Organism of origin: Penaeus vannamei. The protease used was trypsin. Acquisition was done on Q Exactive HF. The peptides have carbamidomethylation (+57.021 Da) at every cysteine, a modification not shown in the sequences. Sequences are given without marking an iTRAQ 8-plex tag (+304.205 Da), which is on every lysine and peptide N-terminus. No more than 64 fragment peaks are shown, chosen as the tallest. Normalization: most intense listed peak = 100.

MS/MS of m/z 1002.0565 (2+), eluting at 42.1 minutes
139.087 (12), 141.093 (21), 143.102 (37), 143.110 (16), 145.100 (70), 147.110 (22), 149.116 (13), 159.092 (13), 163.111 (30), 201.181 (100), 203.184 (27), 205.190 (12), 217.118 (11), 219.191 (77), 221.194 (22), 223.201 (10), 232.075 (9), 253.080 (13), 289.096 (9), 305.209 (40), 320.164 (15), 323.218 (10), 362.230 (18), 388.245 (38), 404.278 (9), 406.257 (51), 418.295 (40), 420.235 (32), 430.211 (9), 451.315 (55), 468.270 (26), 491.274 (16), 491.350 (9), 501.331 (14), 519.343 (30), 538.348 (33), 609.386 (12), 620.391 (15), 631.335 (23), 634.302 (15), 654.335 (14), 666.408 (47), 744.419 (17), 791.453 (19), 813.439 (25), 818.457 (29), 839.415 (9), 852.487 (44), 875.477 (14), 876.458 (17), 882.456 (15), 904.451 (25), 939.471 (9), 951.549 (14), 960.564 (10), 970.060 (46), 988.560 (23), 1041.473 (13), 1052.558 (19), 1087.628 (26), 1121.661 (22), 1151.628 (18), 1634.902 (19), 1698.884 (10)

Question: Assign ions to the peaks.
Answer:
451.315	y1 +K
538.348	y2 +S
609.386	y3 +A
666.408	y4 +G
852.487	y5 +W
951.549	y6 +V
1121.661	y8 +GL
406.257	b1 +T
519.343	b2 +I
620.391	b3 +T
882.456	b5 +M[Oxidation]D
939.471	b6 +G
1052.558	b7 +L
1151.628	b8 +V
501.331	b2-H2O
818.457	b5-CH4SO
875.477	b6-CH4SO
988.560	b7-CH4SO
1087.628	b8-CH4SO
491.350	a2
970.060	parent-CH4SO²⁺
159.092	immonium W

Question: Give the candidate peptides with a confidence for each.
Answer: TITM[Oxidation]DGLVWGASK (confident)

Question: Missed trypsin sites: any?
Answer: No missed cleavages.

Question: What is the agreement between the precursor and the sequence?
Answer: The computed m/z is 1002.0582; the error is therefore -1.7 ppm.